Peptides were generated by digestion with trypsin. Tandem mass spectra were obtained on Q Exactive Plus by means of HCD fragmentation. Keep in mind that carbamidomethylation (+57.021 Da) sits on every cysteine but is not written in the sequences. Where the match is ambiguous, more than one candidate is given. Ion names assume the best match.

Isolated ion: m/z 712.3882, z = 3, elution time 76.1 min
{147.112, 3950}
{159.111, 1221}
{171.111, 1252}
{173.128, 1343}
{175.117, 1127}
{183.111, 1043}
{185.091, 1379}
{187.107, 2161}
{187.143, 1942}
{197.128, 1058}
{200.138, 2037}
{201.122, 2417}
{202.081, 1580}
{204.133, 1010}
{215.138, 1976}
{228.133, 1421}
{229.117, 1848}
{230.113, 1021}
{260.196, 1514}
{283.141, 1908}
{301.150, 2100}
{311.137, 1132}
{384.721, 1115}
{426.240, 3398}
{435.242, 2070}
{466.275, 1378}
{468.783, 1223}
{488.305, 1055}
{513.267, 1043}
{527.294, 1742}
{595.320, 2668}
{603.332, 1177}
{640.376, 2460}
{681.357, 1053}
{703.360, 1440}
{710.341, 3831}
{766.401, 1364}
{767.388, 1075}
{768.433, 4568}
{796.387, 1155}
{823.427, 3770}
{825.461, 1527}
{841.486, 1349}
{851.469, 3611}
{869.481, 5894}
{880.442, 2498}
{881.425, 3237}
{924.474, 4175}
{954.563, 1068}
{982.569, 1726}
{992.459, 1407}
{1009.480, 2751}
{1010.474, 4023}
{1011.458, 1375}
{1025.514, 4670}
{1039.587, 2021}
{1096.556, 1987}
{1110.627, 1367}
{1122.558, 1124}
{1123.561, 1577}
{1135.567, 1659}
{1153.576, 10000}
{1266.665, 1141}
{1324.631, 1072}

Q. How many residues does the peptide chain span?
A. 19 amino acid residues.

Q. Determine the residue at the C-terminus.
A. It is lysine (K).

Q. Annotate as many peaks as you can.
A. 147.112 -> y1 +K; 466.275 -> y3 +YR; 595.320 -> y4 +E; 710.341 -> y5 +D; 823.427 -> y6 +L; 924.474 -> y7 +T; 1025.514 -> y8 +T; 513.267 -> y8++; 1096.556 -> y9 +A; 1153.576 -> y10 +G; 1266.665 -> y11 +I; 527.294 -> b5; 640.376 -> b6 +L; 768.433 -> b7 +Q; 384.721 -> b7++; 869.481 -> b8 +T; 435.242 -> b8++; 982.569 -> b9 +I; 1039.587 -> b10 +G; 1110.627 -> b11 +A; 1135.567 -> y10-H2O; 851.469 -> b8-H2O; 426.240 -> b8-H2O++; 841.486 -> a8; 954.563 -> a9; 171.111 -> IG internal; 187.143 -> TI-CO internal; 197.128 -> TI-H2O internal; 201.122 -> LD-CO internal; 215.138 -> TI internal; 229.117 -> LD internal; 230.113 -> QT internal

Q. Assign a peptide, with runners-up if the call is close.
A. LARGELQTIGATTLDEYRK
Conf.: high, 99%
Probable second peptide in the scan: VSNLENYDEVLK, charge 2, m/z 711.86; its peaks: 187.107 -> b2; 260.196 -> y2; 301.150 -> b3; 488.305 -> y4; 603.332 -> y5; 880.442 -> y7; 1009.480 -> y8; 1122.558 -> y9